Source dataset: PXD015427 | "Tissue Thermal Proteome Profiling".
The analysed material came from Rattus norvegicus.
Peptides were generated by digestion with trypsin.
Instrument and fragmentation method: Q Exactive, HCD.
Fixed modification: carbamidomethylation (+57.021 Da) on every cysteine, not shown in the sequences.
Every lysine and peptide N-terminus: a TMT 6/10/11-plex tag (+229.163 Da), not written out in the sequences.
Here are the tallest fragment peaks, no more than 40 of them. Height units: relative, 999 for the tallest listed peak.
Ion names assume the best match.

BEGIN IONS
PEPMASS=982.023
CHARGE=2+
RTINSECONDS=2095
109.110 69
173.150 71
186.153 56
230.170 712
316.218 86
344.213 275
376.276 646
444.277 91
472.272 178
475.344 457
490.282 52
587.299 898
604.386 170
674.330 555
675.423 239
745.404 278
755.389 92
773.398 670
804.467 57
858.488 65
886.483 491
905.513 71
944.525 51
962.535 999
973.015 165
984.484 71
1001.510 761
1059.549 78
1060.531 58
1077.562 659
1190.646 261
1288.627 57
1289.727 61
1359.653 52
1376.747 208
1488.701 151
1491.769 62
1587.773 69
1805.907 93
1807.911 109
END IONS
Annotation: intact tag 230.170, a1 316.218, b1 344.213, y1 376.276, a2 444.277, b2 472.272, y2 475.344, b3 587.299, y3 604.386, b4 674.330, y4 675.423, a5 745.404, b5-H2O 755.389, b5 773.398, y5 804.467, a6 858.488, b6 886.483, y6 905.513, y7-H2O 944.525, y7 962.535, p-H2O²⁺ 973.015, b7-NH3 984.484, b7 1001.510, y8-H2O 1059.549, y8-NH3 1060.531, y8 1077.562, y9 1190.646, b10 1288.627, b11 1359.653, y11 1376.747, b12 1488.701, y12 1491.769, b13 1587.773
Peptide: NQDSVIN[Deamidated]GTEAEVK
Posterior probability: 0.99
Could also be: nothing close
Molecular formula: C77[13C]8H141N19[15N]2O31
Calculated monoisotopic mass: 1962.0311 Da
Precursor neutral mass: 1962.031 Da
Order taken from the database: none